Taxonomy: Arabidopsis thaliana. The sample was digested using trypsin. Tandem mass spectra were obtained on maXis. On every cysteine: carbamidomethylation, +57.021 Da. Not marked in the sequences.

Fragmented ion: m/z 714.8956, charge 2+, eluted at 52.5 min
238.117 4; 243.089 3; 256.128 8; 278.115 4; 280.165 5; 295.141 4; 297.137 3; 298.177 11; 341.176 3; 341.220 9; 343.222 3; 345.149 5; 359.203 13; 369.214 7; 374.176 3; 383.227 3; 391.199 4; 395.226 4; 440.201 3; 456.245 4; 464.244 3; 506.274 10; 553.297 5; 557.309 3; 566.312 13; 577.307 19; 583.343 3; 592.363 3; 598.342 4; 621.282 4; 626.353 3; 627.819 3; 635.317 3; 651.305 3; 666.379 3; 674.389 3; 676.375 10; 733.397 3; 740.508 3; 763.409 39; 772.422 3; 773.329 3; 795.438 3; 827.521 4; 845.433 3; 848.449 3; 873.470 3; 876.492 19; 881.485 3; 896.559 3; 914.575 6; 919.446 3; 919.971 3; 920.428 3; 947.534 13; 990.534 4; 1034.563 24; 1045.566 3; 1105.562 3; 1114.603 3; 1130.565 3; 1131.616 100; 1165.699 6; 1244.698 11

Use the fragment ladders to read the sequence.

For the precursor at m/z 714.8956 in charge state 2+, the neutral mass is 1427.777 Da.

With water plus a proton (19.018) as the starting point, the y ladder from the C-terminus reads:
y(n) 359.203: +340.185 = a gap of unknown composition
y(n) 506.274: +147.071 = F
y(n) 577.307: +71.033 = A
y(n) 676.375: +99.068 = V
y(n) 763.409: +87.034 = S
y(n) 876.492: +113.083 = L/I
y(n) 947.534: +71.042 = A
y(n) 1034.563: +87.029 = S
y(n) 1131.616: +97.053 = P
y(n) 1244.698: +113.082 = L/I
From the final y ion to the whole peptide (MH+): 184.09 = possibly P + S

Here is the b series, read from the N-terminus and starting from a proton (1.007):
b(n) 298.177: +297.170 = a gap of unknown composition
b(n) 395.226: +97.049 = P
b(n) 553.297: +158.071 = possibly A + S, or G + T
b(n) 666.379: +113.082 = L/I

Combined: <gap 184.09>LPSALSVAF<gap 340.185>. These steps give only the mass of each gap. Leu and Ile weigh the same, so both are written L.

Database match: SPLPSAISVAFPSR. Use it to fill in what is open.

SP weighs 184.085, for the gap of 184.09.
PSR weighs 340.186, for the gap of 340.185.
Peptide mass: 1427.777 Da (calculated).

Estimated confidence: 0.99
Fragment matches: 1131.62 -> y11 | 763.41 -> y7 | 1034.56 -> y10 | 876.49 -> y8 | 577.31 -> y5 | 566.31 -> y11^2 | 947.53 -> y9 | 359.20 -> y3 | 1244.70 -> y12 | 298.18 -> b3 | 676.38 -> y6 | 506.27 -> y4 | 256.13 -> internal-PSA | 369.21 -> internal-LPSA | 280.17 -> b3-H2O | 553.30 -> b6 | 456.25 -> internal-PSAIS | 395.23 -> b4 | 238.12 -> internal-PSA-H2O | 557.31 -> y11-H2O^2 | 666.38 -> b7 | 464.24 -> b5-H2O